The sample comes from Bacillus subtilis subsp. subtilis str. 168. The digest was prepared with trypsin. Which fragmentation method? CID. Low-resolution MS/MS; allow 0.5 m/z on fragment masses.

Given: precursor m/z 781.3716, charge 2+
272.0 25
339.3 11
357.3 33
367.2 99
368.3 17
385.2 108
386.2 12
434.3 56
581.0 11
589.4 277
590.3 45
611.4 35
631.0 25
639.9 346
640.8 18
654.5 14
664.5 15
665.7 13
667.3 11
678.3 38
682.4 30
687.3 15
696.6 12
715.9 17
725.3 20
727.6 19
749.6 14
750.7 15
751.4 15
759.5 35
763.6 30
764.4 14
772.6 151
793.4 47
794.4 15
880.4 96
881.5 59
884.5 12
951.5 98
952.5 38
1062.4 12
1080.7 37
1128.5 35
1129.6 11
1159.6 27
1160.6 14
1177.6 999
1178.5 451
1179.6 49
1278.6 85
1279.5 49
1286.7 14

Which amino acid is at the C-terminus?
Arginine, symbol R.

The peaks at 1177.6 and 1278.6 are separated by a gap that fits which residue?
Difference 101.0, in line with threonine (T) (residue mass 101.0).

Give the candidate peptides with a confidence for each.
1. LGITPEASDEDGTTR, high

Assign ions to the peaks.
mz,ion
1177.6,y11+
1178.5,y11+ 13C
639.9,y12++
589.4,y11++
772.6,precursor-H2O++
385.2,b4+
367.2,b4-H2O+
951.5,y9+
880.4,y8+
1278.6,y12+
881.5,y8+ 13C
434.3,y4+
1279.5,y12+ 13C
793.4,y7+
678.3,y6+
952.5,y9+ 13C
611.4,b6+
1128.5,b11+
357.3,a4+
682.4,b7+
1159.6,y11-H2O+
368.3,b4-H2O+ 13C
794.4,y7+ 13C
1160.6,y11-H2O+ 13C
386.2,b4+ 13C
884.5,b9+
1129.6,b11+ 13C

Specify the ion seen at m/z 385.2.
m/z 385.2 is b4+: the first 4 residues (LGIT), charge 1+.

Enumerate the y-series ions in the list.
y4, y6, y7, y8, y9, y11 and y12.

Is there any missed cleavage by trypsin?
None were missed.